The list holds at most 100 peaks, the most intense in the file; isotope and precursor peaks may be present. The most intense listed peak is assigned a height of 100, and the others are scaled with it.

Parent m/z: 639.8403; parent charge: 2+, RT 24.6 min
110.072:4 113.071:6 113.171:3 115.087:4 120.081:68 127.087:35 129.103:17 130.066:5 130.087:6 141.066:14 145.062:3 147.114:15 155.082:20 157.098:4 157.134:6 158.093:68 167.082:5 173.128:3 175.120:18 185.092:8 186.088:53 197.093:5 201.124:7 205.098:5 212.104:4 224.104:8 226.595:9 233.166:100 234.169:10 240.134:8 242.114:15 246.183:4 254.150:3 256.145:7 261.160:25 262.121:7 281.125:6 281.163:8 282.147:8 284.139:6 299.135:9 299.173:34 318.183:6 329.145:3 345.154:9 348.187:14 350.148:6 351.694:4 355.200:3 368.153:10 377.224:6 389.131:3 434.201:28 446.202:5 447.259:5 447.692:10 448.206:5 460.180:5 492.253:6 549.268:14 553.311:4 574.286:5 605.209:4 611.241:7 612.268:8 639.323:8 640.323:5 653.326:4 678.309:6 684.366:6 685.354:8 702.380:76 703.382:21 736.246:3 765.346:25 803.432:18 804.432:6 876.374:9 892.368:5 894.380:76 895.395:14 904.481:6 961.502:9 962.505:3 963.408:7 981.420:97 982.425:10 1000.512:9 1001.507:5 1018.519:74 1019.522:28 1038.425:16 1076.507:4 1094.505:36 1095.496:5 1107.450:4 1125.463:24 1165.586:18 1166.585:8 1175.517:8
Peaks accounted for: y1 +K 147.114, y3 +SN 348.187, y4 +V 447.259, y7 +PGT 702.380, y7++ 351.694, y8 +T 803.432, y9 +T 904.481, y10 +G 961.502, y12 +FG 1165.586, b2 +IF 261.160, b3 +G 318.183, b11 1018.519, y1-H2O 129.103, y1-NH3 130.087, y7-H2O 684.366, y7-NH3 685.354, y12-H2O++ 574.286, b11-H2O 1000.512, a2 233.166, internal FGG 262.121, internal PGTV 355.200, F immonium 120.081, a2 M+1 234.169, y7 M+1 703.382, y8 M+1 804.432, y10 M+1 962.505, b11-H2O M+1 1001.507, b11 M+1 1019.522, y12 M+1 1166.585
Proposed peptides: {"IFGGTTPGTVSNK": "99%"}
Modifications: none
Elemental formula: C56H91N15O19
Calculated monoisotopic mass: 1277.6616 Da
Backbone bonds with an ion: 10 of 12
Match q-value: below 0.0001
Neutral mass: 1277.666 Da
Probable co-eluting peptide: NALSESEGDMVK, 2+, precursor 640.30. Ions: b2 186.088, y2 246.183, b3 299.173, y3 377.224, y4 492.253, y5 549.268, y7 765.346, y9 981.420, y10 1094.505

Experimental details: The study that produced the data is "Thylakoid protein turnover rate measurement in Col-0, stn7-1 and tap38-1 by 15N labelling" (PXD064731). organism=Arabidopsis thaliana. The proteins had been digested by trypsin. Precursors were fragmented using HCD; instrument: Orbitrap Exploris 240.